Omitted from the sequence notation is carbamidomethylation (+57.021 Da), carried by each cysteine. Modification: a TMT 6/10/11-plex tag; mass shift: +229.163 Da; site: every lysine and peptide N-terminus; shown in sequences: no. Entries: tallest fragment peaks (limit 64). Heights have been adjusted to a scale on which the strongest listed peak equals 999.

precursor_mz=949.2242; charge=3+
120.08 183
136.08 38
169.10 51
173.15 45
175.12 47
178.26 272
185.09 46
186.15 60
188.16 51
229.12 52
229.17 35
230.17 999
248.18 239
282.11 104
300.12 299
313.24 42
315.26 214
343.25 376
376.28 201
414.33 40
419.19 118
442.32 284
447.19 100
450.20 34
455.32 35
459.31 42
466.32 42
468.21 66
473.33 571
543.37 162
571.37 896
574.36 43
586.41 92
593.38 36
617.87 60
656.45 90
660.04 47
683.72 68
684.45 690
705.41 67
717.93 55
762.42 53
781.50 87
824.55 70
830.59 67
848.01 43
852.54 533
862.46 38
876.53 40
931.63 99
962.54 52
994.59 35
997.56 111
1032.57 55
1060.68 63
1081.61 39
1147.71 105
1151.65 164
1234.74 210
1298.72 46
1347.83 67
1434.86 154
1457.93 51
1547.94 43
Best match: IVELPAPSDFLSLSSETKPK - almost certain, 99%
Monoisotopic mass: 2844.6457 Da
Explained intensity: 82%
Bonds covered: 17 of 19
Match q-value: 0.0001
Observed mass: 2844.651 Da
Order not shown by the fragments: P7-D9
What each peak is: 230.17 [intact tag]; 571.37 [b3+]; 684.45 [b4+]; 473.33 [y2+]; 852.54 [b6+]; 343.25 [b1+]; 300.12 [int. PSD]; 442.32 [b2+]; 315.26 [a1+]; 1234.74 [y7+]; 376.28 [y1+]; 120.08 [Imm-F]; 1151.65 [b9+]; 543.37 [a3+]; 1434.86 [y9+]; 997.56 [y14++]; 1147.71 [y6+]; 282.11 [int. PSD-H2O]; 447.19 [int. PSDF]; 931.63 [y4+]; 656.45 [a4+]; 781.50 [b5+]; 824.55 [a6+]; 830.59 [y3+]; 1347.83 [y8+]; 468.21 [int. PAPSD]; 1060.68 [y5+]; 617.87 [y7++]; 717.93 [y9++]; 229.12 [int. VE]; 169.10 [int. PA]; 1298.72 [b10+]; 185.09 [int. PS]; 574.36 [y6++]; 848.01 [y11++]; 1547.94 [y10+]; 459.31 [int. TK]; 466.32 [y4++]; 414.33 [a2+]; 1081.61 [y16++]; 455.32 [y2-H2O+]

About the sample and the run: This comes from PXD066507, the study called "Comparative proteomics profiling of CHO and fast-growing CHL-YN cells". The biological source of the sample is Cricetulus griseus. Recorded for this sample: tmt channels: CHO-K1-IgG cells, CHL-YN-IgG cells, lung tissue (triplicates); fraction: 24. The proteins had been digested by trypsin. Fragment spectra were generated by HCD and measured on Orbitrap Fusion Lumos.